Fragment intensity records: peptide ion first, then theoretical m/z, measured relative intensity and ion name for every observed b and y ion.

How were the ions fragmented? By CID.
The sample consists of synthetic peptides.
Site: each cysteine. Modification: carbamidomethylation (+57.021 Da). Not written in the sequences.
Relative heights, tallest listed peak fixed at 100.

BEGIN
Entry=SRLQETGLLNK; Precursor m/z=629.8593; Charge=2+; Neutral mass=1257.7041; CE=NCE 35
MZ           RA %         ion
244.140      16           b_2
261.156      32           y_2
272.676      1            y_5^2
357.224      9            b_3
374.240      16           y_3
386.701      2            b_7^2
443.243      6            b_8^2
485.283      13           b_4
487.324      3            y_4
499.785      7            b_9^2
508.293      1            y_9^2
544.345      12           y_5
556.807      2            b_10^2
586.343      5            y_10^2
614.326      36           b_5
645.393      23           y_6
715.373      12           b_6
772.395      18           b_7
774.436      8            y_7
885.479      73           b_8
902.494      3            y_8
998.563      100          b_9
1015.578     12           y_9
1112.606     39           b_10
END

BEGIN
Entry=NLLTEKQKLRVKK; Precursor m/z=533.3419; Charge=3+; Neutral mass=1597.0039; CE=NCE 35
MZ           RA %         ion
228.134      11           b_2
341.218      10           b_3
442.266      2            b_4
450.311      3            y_7^2
514.359      9            y_8^2
571.309      1            b_5
578.880      5            y_9^2
612.875      22           b_10^2
629.404      38           y_10^2
643.461      2            y_5
662.409      3            b_11^2
685.946      100          y_11^2
726.456      75           b_12^2
742.488      5            y_12^2
END

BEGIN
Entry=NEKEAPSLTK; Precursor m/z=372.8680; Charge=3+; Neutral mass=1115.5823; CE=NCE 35
MZ           RA %         ion
244.093      4            b_2
248.160      2            y_2
273.168      39           y_5^2
286.637      16           b_5^2
308.687      2            y_6^2
335.164      5            b_6^2
361.245      100          y_3
437.256      14           y_8^2
448.277      9            y_4
485.746      1            b_9^2
501.230      6            b_4
501.777      3            y_9^2
545.329      14           y_5
572.267      13           b_5
END

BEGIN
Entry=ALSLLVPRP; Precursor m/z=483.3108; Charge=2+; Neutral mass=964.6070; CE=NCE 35
MZ           RA %         ion
185.128      11           b_2
272.160      12           b_3
291.192      2            y_5^2
369.224      100          y_3
385.245      13           b_4
391.250      9            y_7^2
425.779      24           b_8^2
447.792      8            y_8^2
468.293      95           y_4
498.329      35           b_5
581.377      36           y_5
597.397      54           b_6
694.450      12           b_7
781.493      31           y_7
850.551      11           b_8
END

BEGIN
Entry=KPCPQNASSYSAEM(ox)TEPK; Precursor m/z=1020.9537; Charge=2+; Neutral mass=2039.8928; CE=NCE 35
MZ           RA %         ion
386.186      10           b_3
474.256      10           y_4
621.291      10           y_5
725.340      10           b_6
750.334      10           y_6
796.377      40           b_7
821.371      30           y_7
828.365      20           y_15^2
883.409      10           b_8
899.375      40           b_16^2
908.403      100          y_8
956.906      80           y_17^2
970.441      20           b_9
1133.504     30           b_10
1158.498     20           y_10
1220.536     20           b_11
1245.530     30           y_11
1291.574     20           b_12
1316.568     20           y_12
1420.616     40           b_13
1430.610     10           y_13
1567.652     20           b_14
1655.722     70           y_15
1797.742     90           b_16
END

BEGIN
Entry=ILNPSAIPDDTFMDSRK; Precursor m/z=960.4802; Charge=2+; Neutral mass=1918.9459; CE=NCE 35
MZ           RA %         ion
341.218      4            b_3
390.246      7            y_3
438.271      2            b_4
500.232      2            y_8^2
505.273      2            y_4
596.340      9            b_6
606.272      2            y_10^2
636.313      2            y_5
662.814      2            y_11^2
698.332      2            y_12^2
709.424      18           b_7
741.848      4            y_13^2
783.382      2            y_6
790.375      39           y_14^2
847.396      21           y_15^2
884.429      18           y_7
887.427      2            b_16^2
903.938      3            y_16^2
921.504      3            b_9
999.456      12           y_8
1036.531     3            b_10
1114.483     3            y_9
1211.536     100          y_10
1324.620     15           y_11
1395.657     3            y_12
1482.689     3            y_13
1530.714     3            b_14
1579.742     7            y_14
END

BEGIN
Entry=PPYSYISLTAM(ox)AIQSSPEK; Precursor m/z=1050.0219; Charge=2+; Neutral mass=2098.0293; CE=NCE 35
MZ           RA %         ion
358.176      12           b_3
373.208      31           y_3
445.208      12           b_4
460.240      19           y_4
547.272      25           y_5
608.271      25           b_5
675.331      31           y_6
721.356      62           b_6
788.415      19           y_7
808.388      19           b_7
859.452      31           y_8
871.438      6            y_16^2
921.472      38           b_8
1001.496     19           y_18^2
1006.487     50           y_9
1022.519     38           b_9
1077.525     38           y_10
1093.556     12           b_10
1178.572     75           y_11
1240.592     6            b_11
1291.656     31           y_12
1311.629     19           b_12
1378.688     100          y_13
1424.713     25           b_13
1491.772     25           y_14
1552.772     19           b_14
1654.836     6            y_15
1726.836     12           b_16
1741.868     12           y_16
END

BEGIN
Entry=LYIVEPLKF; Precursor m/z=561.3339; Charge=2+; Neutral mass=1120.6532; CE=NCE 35
MZ           RA %         ion
166.086      3            y_1
277.155      56           b_2
294.181      8            y_2
390.239      23           b_3
423.260      8            y_7^2
478.794      6            b_8^2
489.307      13           b_4
504.318      27           y_4
618.350      16           b_5
633.361      27           y_5
715.403      1            b_6
732.429      53           y_6
828.487      16           b_7
845.513      100          y_7
956.582      18           b_8
1008.576     4            y_8
END

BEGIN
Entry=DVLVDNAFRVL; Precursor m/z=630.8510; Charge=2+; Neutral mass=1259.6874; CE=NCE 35
MZ           RA %         ion
215.103      7            b_2
231.170      13           y_2
328.187      18           b_3
387.271      17           y_3
427.255      12           b_4
515.769      100          b_9^2
523.803      23           y_9^2
534.340      19           y_4
542.282      4            b_5
565.304      63           b_10^2
605.377      6            y_5
656.325      2            b_6
719.420      7            y_6
727.362      11           b_7
834.447      34           y_7
874.430      10           b_8
933.515      16           y_8
1030.532     55           b_9
1046.599     6            y_9
1129.600     12           b_10
END

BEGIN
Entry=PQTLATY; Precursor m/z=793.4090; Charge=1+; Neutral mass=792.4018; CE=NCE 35
MZ           RA %         ion
226.119      10           b_2
283.129      6            y_2
327.166      27           b_3
354.166      4            y_3
440.250      28           b_4
467.250      4            y_4
511.287      60           b_5
568.298      19           y_5
612.335      100          b_6
696.356      3            y_6
END

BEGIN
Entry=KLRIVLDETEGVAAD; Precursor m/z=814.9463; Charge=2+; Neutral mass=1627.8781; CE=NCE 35
MZ           RA %         ion
398.287      5            b_3
432.209      4            y_5
484.300      2            b_8^2
511.371      7            b_4
534.824      3            b_9^2
561.251      3            y_6
599.346      7            b_10^2
610.440      16           b_5
627.856      16           b_11^2
662.299      5            y_7
677.390      78           b_12^2
694.357      4            y_13^2
712.909      75           b_13^2
723.524      15           b_6
748.428      100          b_14^2
750.899      5            y_14^2
791.342      10           y_8
838.551      23           b_7
967.594      11           b_8
1019.453     3            y_10
1068.641     4            b_9
1197.684     13           b_10
1231.605     1            y_12
1254.705     4            b_11
1353.774     8            b_12
1424.811     1            b_13
1500.790     2            y_14
END

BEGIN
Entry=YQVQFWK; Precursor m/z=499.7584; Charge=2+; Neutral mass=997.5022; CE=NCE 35
MZ           RA %         ion
147.113      3            y_1
292.129      51           b_2
333.192      7            y_2
391.198      11           b_3
418.227      3            y_6^2
480.261      14           y_3
519.256      3            b_4
608.319      25           y_4
666.325      3            b_5
707.388      100          y_5
835.446      6            y_6
852.404      6            b_6
END

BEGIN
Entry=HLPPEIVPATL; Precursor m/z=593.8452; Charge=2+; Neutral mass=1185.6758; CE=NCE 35
MZ           RA %         ion
233.150      3            y_2
251.150      3            b_2
401.239      76           y_4
442.255      2            b_8^2
477.774      4            b_9^2
500.308      6            y_5
528.298      59           b_10^2
574.298      3            b_5
687.382      5            b_6
742.435      1            y_7
786.451      100          b_7
936.540      13           y_9
954.541      5            b_9
1055.588     5            b_10
END